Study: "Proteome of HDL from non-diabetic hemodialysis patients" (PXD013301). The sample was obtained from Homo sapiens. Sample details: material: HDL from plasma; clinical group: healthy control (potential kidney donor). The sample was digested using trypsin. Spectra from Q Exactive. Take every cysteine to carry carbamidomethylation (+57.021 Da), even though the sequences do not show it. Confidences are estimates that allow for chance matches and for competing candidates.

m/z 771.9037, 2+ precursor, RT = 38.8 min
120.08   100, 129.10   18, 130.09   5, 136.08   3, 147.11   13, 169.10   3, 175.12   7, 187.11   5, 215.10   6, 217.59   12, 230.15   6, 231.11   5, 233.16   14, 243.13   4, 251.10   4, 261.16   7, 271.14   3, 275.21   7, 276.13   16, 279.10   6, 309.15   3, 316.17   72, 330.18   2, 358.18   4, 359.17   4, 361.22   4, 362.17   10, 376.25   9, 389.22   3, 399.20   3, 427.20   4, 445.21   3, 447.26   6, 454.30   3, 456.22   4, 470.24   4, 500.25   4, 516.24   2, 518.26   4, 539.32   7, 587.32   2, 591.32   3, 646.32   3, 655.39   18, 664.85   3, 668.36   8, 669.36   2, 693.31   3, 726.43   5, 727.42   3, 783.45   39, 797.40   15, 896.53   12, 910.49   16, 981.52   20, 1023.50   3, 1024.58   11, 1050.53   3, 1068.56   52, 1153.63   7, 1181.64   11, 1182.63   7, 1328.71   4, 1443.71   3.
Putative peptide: VS[Formyl]FLSALEEYTKK
Confidence: 70%
Lower-ranked matches: [Formyl]-VSFLSALEEYTKK (15%)
The peaks do not settle the modification site.
Protein: Apolipoprotein A-I (APOA1, P02647); Residues: 251-263; Species: Homo sapiens; Precursor neutral mass: 1541.793 Da
Fragment assignments, assuming the first: 120.08 = imm F | 129.10 = y1-H2O | 130.09 = y1-NH3 | 136.08 = imm Y | 147.11 = y1 | 187.11 = a2 | 215.10 = b2 | 230.15 = internal TK | 233.16 = internal FL-CO | 243.13 = internal LE | 261.16 = internal FL | 275.21 = y2 | 362.17 = b3 | 376.25 = y3 | 399.20 = y6++ | 539.32 = y4 | 591.32 = y10++ | 664.85 = y11++ | 668.36 = y5 | 797.40 = y6 | 910.49 = y7 | 981.52 = y8 | 1050.53 = y9-H2O | 1068.56 = y9 | 1181.64 = y10 | 1328.71 = y11 | 1443.71 = y12